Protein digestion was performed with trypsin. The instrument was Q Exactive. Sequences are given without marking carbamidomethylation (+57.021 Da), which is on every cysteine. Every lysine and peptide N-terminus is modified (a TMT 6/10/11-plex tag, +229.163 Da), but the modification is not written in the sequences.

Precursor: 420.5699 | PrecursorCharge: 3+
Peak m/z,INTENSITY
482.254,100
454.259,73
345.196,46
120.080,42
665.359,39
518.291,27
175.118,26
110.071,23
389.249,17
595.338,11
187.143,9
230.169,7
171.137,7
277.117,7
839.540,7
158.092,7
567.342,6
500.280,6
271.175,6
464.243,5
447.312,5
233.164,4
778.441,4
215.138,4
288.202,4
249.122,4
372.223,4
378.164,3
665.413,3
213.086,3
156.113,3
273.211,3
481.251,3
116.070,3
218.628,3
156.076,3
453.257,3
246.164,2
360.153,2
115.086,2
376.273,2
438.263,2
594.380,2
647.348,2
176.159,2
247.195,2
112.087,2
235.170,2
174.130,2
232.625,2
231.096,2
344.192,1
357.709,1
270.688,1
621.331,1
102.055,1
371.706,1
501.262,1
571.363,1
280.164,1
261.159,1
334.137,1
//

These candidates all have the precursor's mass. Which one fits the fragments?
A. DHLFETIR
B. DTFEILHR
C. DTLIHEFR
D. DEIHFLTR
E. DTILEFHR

A, namely DHLFETIR.

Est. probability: 99%
Annotated peaks: y1 = 175.118; y2 = 288.202; y3 = 389.249; y4 = 518.291; y5 = 665.359; y6 = 778.441; b1 = 345.196; b2 = 482.254; b3 = 595.338; b4^2 = 371.706; y1-17 = 158.092; y2-17 = 271.175; y3-17 = 372.223; y4-18 = 500.280; y4-17 = 501.262; y5-18 = 647.348; b2-18 = 464.243; b2-18^2 = 232.625; a2 = 454.259; a3 = 567.342; TI-28 internal = 187.143; ET-18 internal = 213.086; TI internal = 215.138; ET internal = 231.096; LF-28 internal = 233.164; FE-28 internal = 249.122; LF internal = 261.159; FE internal = 277.117; FET-18 internal = 360.153; FET internal = 378.164; immonium E = 102.055; immonium H = 110.071; immonium R-17 = 112.087; immonium F = 120.080; tag ion = 230.169